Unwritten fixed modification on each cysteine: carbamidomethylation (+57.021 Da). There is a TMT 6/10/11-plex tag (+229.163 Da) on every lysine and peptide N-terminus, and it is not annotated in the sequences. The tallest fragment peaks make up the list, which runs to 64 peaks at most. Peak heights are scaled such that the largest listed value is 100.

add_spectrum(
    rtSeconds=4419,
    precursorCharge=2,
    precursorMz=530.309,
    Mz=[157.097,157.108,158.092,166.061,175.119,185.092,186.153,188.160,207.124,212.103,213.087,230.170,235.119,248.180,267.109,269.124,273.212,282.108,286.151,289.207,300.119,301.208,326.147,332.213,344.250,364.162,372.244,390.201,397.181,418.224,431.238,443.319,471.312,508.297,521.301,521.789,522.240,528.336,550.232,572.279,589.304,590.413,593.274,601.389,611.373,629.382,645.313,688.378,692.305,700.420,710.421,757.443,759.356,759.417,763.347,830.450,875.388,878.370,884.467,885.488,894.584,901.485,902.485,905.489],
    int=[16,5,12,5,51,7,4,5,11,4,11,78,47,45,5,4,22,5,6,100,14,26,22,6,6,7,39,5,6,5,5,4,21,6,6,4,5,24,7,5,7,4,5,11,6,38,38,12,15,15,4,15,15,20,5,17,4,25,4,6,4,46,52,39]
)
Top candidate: AAVGTAGQR 0.99
Modifications: only the fixed ones | Calculated mass: 1058.6035 Da | Intensity explained: 41% | Cleavages seen: 8 of 8 | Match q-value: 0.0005 | Measured neutral mass: 1058.603 Da | Residues the ladder does not order: none
Identified fragments: 175.119 = y1 +R, 431.238 = y4 +AGQ, 589.304 = y6 +GT, 688.378 = y7 +V, 759.417 = y8 +A, 301.208 = b1 +A, 372.244 = b2 +A, 471.312 = b3 +V, 528.336 = b4 +G, 629.382 = b5 +T, 700.420 = b6 +A, 757.443 = b7 +G, 157.108 = y1-H2O, 158.092 = y1-NH3, 286.151 = y2-NH3, 572.279 = y6-NH3, 611.373 = b5-H2O, 273.212 = a1, 344.250 = a2, 443.319 = a3, 601.389 = a5, 521.301 = p-H2O++, 230.170 = whole tag

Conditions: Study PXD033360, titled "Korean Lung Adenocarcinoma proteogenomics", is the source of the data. Organism(s): Homo sapiens. Conditions of this sample: material: lung tissue; clinical group: never-smoker lung adenocarcinoma without EGFR or ALK alteration; extract: tryptic peptides, high-pH reversed-phase fraction, global proteome; fraction: 10. Digestion was done with trypsin. Mass spectrometer Q Exactive, fragmentation HCD.